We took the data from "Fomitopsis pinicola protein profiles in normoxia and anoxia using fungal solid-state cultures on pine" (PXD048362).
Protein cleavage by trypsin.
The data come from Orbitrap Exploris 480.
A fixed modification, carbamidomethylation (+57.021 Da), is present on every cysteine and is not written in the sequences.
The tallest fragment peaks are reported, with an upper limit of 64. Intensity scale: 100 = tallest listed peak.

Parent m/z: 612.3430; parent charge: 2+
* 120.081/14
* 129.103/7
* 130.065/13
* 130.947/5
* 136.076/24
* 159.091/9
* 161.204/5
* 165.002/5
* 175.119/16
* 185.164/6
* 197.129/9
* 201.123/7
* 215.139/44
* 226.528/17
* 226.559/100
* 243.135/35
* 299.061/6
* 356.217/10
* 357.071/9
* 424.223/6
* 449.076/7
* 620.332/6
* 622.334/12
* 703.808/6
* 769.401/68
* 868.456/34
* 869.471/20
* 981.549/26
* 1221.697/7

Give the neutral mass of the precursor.
Computed: 1222.671 Da. Method: (m/z − 1.00728) × 2.

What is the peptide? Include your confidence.
- ELLVFNSFVR, 99%

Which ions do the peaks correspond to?
F immonium = 120.081; y(1) = 175.119; a(2) = 215.139; b(2) = 243.135; b(3) = 356.217; y(5) = 622.334; y(6) = 769.401; y(7) = 868.456; y(8) = 981.549